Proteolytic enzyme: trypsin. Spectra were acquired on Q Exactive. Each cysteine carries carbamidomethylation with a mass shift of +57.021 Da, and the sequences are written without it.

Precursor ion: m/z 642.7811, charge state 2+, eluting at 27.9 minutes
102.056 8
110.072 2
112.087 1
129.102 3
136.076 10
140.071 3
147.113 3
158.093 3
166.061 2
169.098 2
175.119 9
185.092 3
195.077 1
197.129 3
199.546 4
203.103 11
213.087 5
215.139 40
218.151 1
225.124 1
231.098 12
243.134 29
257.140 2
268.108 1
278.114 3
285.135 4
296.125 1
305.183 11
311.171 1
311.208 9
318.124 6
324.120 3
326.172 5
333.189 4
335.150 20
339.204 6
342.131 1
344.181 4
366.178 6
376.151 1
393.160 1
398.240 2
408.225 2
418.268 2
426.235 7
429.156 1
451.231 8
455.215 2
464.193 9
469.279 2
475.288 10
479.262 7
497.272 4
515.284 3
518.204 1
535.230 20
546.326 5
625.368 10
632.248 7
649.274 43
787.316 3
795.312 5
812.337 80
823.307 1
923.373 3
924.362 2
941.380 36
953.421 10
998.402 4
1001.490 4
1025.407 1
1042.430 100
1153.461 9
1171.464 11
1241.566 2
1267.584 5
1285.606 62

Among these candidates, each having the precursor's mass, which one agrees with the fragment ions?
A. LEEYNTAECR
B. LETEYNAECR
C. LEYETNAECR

Selected: B, LETEYNAECR.

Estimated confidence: confident, 99%
Assigned peaks: imm E 102.056; imm R-NH3 112.087; imm Y 136.076; y1-NH3 158.093; y1 175.119; internal ET-CO 203.103; internal ET-H2O 213.087; a2 215.139; b2-H2O 225.124; internal ET 231.098; b2 243.134; internal YN 278.114; y2-NH3 318.124; b3-H2O 326.172; y2 335.150; b3 344.181; b4-H2O 455.215; y3 464.193; y4-NH3 518.204; y4 535.230; y5-NH3 632.248; y5 649.274; y6-NH3 795.312; y6 812.337; y7-H2O 923.373; y7 941.380; y8-NH3 1025.407; y8 1042.430; y9-H2O 1153.461; y9 1171.464